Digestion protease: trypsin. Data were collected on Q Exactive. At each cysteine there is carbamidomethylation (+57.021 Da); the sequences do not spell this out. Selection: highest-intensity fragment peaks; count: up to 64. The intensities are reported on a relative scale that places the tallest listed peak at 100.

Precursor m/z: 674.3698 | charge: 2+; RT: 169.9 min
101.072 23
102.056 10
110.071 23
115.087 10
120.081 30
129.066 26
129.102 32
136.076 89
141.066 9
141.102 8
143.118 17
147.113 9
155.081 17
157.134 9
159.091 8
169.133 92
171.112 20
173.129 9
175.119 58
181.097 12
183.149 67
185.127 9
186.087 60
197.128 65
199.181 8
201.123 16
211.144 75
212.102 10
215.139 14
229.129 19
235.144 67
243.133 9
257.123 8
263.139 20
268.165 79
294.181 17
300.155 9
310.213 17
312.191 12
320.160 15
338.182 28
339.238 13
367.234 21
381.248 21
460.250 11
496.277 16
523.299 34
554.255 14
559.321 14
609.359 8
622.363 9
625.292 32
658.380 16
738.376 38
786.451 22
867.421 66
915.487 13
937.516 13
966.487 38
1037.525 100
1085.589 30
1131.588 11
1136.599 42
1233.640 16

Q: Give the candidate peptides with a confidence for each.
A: YVGLEGAVVGIDR
Certainty: very likely
Other candidates: -

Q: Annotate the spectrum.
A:
136.076 → imm(Y)
235.144 → a2
175.119 → y1
1085.589 → y11
786.451 → y8
263.139 → b2
320.160 → b3
559.321 → y5
915.487 → y9
460.250 → y4
102.056 → imm(E)
300.155 → internal GLE
Probably mixed in: IPVAVEIASEYR (2+), giving b2 211.144, b3 310.213, y2 338.182, b4 381.248, y4 554.255, b6 609.359, y5 625.292, y6 738.376, y7 867.421, y8 966.487, y9 1037.525, y10 1136.599, y11 1233.640